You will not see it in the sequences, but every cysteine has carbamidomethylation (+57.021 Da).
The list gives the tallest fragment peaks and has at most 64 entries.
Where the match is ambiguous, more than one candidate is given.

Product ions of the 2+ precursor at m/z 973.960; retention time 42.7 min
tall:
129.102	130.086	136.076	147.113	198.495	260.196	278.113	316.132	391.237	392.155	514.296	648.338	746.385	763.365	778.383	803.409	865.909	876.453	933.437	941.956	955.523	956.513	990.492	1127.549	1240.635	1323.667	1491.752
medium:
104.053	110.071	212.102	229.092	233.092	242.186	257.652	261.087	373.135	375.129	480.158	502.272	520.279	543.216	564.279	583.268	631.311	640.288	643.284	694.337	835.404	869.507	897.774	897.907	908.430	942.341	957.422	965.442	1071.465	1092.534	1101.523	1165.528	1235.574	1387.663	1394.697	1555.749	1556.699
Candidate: YNNPAM[Oxidation]LHNIDQEMLK
Confidence: 99%
Modified residues: oxidation on M6; Matched intensity: 79%; Protein match: COP9 signalosome complex subunit 3 (COPS3, Q9UNS2); Residues: 367-382; Residues the ladder does not order: Y1-N2, P4-A5
Peaks accounted for:
mz,ion
104.053,immonium M
110.071,immonium H
129.102,y1-H2O
130.086,y1-NH3
136.076,immonium Y
147.113,y1
212.102,NP internal
229.092,NN internal
242.186,y2-H2O
260.196,y2
261.087,b2-NH3
278.113,b2
316.132,PAM[Oxidation] internal
373.135,DQE internal
375.129,b3-NH3
391.237,y3
392.155,b3
502.272,y4-H2O
520.279,y4
543.216,b5-NH3
564.279,y9^2
631.311,y5-NH3
643.284,b6-CH4SO
648.338,y5
694.337,y11^2
746.385,y13-CH4SO^2
763.365,y6
778.383,y13^2
803.409,y14-CH4SO^2
835.404,y14^2
876.453,y7
941.956,parent-CH4SO^2
957.422,b8
965.442,parent-NH3^2
990.492,y8
1071.465,b9
1127.549,y9
1235.574,b11-CH4SO
1240.635,y10
1323.667,y11-CH4SO
1387.663,y11
1491.752,y13-CH4SO
1555.749,y13

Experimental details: Sample: Homo sapiens. Experimental condition: strain: HEK293; material: cells; extract: total proteome; method: SILAC labelling; fraction: 02. Digestion of the proteins employed trypsin. Fragmentation used: HCD.